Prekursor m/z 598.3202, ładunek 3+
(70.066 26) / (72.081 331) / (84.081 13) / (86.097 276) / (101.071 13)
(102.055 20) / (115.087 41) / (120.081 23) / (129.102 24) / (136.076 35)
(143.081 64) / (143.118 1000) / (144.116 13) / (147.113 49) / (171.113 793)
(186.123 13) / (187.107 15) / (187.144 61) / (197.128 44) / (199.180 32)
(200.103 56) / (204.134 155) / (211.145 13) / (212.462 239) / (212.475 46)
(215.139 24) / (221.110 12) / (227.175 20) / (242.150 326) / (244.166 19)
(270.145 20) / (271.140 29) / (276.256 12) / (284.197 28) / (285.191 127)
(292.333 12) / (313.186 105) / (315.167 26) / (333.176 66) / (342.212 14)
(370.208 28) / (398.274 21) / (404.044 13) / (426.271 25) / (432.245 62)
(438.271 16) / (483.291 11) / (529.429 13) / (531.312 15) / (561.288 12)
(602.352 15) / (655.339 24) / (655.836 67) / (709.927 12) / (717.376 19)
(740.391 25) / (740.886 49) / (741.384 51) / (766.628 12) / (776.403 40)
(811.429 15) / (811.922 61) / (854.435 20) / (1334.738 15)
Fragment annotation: 72.081 immonium V, 84.081 immonium K-17, 86.097 immonium L/I, 102.055 immonium E, 115.087 internal-AA-28, 129.102 y1-18, 143.081 internal-AA, 143.118 a2, 147.113 y1, 171.113 b2, 186.123 y2-18, 187.107 y2-17, 199.180 internal-IL-28, 200.103 internal-AAG, 204.134 y2, 227.175 internal-IL, 242.150 b3, 284.197 internal-GIL, 285.191 a4, 313.186 b4, 315.167 y3-18, 333.176 y3, 342.212 a5, 370.208 b5, 432.245 y4, 483.291 b6, 531.312 y5, 602.352 y6, 655.836 y12^2, 717.376 y7, 740.886 y14^2, 741.384 y14^2 isotope, 776.403 y15^2, 811.922 y16^2, 854.435 y8
Best candidate: AVAAGILQ[Deamidated]DVHDAVVEGK
Conf.: 95%
Chemical formula: C78H129N21O27
Mass error: +1.2 ppm
Matched intensity: 83%
Bond coverage: 13 of 17
Source protein: S-methyl-5'-thioadenosine phosphorylase (CNAG_00165, J9VDD8)
Residues whose order the peaks leave open: A1-V2, L7-V10

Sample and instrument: Taxon: Cryptococcus neoformans VNI. Recorded for this sample: strain: clinical isolate 2807 (VNI); material: cytoplasmic protein extract of yeast cells; medium: minimal medium. Digestion was done with trypsin. The instrument in this experiment was Q Exactive HF.